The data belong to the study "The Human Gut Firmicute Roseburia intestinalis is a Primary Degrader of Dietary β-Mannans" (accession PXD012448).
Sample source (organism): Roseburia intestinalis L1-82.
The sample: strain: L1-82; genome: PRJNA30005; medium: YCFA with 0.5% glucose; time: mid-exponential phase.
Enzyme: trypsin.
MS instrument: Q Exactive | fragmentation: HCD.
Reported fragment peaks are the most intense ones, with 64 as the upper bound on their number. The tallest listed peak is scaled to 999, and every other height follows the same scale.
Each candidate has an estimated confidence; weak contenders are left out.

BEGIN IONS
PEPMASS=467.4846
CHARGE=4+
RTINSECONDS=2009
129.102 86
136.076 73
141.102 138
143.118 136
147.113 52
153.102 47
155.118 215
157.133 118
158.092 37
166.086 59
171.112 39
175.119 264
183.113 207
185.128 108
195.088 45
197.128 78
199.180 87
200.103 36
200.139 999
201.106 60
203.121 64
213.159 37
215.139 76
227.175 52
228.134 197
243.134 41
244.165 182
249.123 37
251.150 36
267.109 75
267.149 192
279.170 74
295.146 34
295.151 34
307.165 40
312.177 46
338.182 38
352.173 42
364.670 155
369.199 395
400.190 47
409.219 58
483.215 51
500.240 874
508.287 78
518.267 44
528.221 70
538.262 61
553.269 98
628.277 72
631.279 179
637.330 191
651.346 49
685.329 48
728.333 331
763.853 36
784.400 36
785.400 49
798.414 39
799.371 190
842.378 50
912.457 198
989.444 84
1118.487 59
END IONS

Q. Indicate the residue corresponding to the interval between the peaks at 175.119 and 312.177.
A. Taking the difference yields 137.058, in agreement with histidine (H), residue mass 137.059.

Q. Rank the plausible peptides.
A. NIIASLHEFNPMMGHR (99%)

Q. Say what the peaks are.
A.
mz,ion
157.13,IA-CO internal
158.09,y(1)-NH3
175.12,y(1)
185.13,IA internal
195.09,GH internal
199.18,II-CO internal
200.14,a(2)
227.18,II internal
228.13,b(2)
251.15,LH internal
267.11,HE internal
295.15,y(2)-NH3
312.18,y(2)
338.18,SLH internal
352.17,y(3)-NH3
364.67,y(6) 2+
369.20,y(3)
409.22,ASLH internal
483.22,y(4)-NH3
500.24,y(4)
528.22,HEFN internal
628.28,y(10) 2+
631.28,y(5)
728.33,y(6)
763.85,y(13) 2+
842.38,y(7)
989.44,y(8)
1118.49,y(9)

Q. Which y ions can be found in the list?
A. y1, y2, y3, y4, y5, y6, y7, y8, y9, y10 and y13.

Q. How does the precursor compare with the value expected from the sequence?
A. The theoretical m/z is 467.4830, which gives an error of +3.4 ppm.

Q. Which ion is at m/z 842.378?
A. The ion at m/z 842.378 is y(7), corresponding to the last 7 residues (NPMMGHR), charge 1+.

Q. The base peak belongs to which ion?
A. m/z 200.139 is due to a(2), that is, the first 2 residues (NI), charge 1+, minus CO.